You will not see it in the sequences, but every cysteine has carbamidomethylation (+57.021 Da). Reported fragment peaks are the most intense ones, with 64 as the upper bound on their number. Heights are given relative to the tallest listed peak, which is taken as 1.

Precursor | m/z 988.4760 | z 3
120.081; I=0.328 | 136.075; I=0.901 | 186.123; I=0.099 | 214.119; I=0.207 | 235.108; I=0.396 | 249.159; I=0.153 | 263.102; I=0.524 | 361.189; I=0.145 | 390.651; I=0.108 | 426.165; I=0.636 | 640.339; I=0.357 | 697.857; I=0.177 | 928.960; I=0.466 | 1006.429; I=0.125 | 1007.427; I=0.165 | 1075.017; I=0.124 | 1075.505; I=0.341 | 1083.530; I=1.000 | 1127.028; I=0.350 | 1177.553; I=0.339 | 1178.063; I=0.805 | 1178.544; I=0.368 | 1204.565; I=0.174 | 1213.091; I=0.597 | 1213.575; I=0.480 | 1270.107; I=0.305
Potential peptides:
  DFYLATSPPDSFLDDHHLTRPHPER (probable, 90%)
Monoisotopic mass: 2962.3998 Da
Precursor mass error: +2.1 ppm
Explained intensity: 79%
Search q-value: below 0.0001
From protein: 5'-AMP-activated protein kinase catalytic subunit alpha-1 (PRKAA1, Q13131)
Location: 350-374
Order not fixed by the main ion series: D1-F2, P8-D10, S11-D14, H16-P21, H22-R25
Annotated peaks: 120.08 imm. F; 136.08 imm. Y; 235.11 a2; 263.10 b2; 426.17 b3; 640.34 y10^2; 697.86 y11^2; 928.96 y15^2; 1075.02 y18-17^2; 1083.53 y18^2; 1127.03 y19^2; 1177.55 y20^2; 1178.06 y20^2+i; 1204.57 b21-18^2; 1213.09 y21^2; 1213.58 b21^2

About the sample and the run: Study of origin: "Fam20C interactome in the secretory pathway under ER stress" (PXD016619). Species sampled: Homo sapiens. Recorded for this sample: strain: HepG2; material: cells; genotype: FLAG-tagged Fam20C overexpression; extract: anti-FLAG immunoprecipitation, in-gel digest. enzyme=trypsin. Acquisition details: instrument Q Exactive, fragmentation HCD.